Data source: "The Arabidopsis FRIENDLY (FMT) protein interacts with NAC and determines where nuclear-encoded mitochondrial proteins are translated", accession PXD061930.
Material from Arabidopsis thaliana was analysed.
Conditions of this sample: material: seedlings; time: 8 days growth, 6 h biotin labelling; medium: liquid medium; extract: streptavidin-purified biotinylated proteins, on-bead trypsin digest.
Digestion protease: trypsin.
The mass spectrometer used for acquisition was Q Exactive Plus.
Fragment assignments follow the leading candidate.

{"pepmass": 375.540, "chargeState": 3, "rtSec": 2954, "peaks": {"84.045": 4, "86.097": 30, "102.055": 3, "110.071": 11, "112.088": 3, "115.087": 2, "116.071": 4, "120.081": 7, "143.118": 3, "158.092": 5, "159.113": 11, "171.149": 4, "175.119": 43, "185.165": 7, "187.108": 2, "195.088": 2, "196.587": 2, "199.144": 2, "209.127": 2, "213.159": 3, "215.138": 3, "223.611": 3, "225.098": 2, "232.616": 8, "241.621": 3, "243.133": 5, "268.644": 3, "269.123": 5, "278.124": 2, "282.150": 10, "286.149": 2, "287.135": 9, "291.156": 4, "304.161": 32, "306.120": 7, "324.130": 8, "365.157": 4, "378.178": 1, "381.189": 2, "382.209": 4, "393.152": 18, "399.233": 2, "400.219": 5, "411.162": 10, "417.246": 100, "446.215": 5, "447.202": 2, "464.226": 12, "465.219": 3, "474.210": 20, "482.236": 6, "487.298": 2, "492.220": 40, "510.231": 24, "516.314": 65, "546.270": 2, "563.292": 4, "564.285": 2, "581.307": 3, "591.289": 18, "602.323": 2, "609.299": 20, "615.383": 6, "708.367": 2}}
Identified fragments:
mz,ion
175.119,y_1 +R
304.161,y_2 +E
417.246,y_3 +L
209.127,y_3(2+)
516.314,y_4 +V
615.383,y_5 +V
324.130,b_3 +EGH
411.162,b_4 +S
510.231,b_5 +V
609.299,b_6 +V
708.367,b_7 +V
158.092,y_1-NH3
286.149,y_2-H2O
287.135,y_2-NH3
399.233,y_3-H2O
400.219,y_3-NH3
306.120,b_3-H2O
393.152,b_4-H2O
492.220,b_5-H2O
591.289,b_6-H2O
102.055,a_1
482.236,a_5
581.307,a_6
159.113,internal SV-CO
171.149,internal VV-CO
185.165,internal VL-CO
187.108,internal SV
195.088,internal GH
199.144,internal VV
213.159,internal VL
215.138,internal LE-CO
225.098,internal HS
243.133,internal LE
381.189,internal GHSV
84.045,Imm-E-H2O
86.097,Imm-L/I
110.071,Imm-H
112.088,Imm-R-NH3
Assignment: EGHSVVVLER [near certain]
Modified residues: none
Formula: C48H81N15O16
Monoisotopic mass: 1123.5986 Da
Intensity explained: 81%
Bonds covered: 7 of 9
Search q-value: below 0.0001
Residues the ladder does not order: E1-H3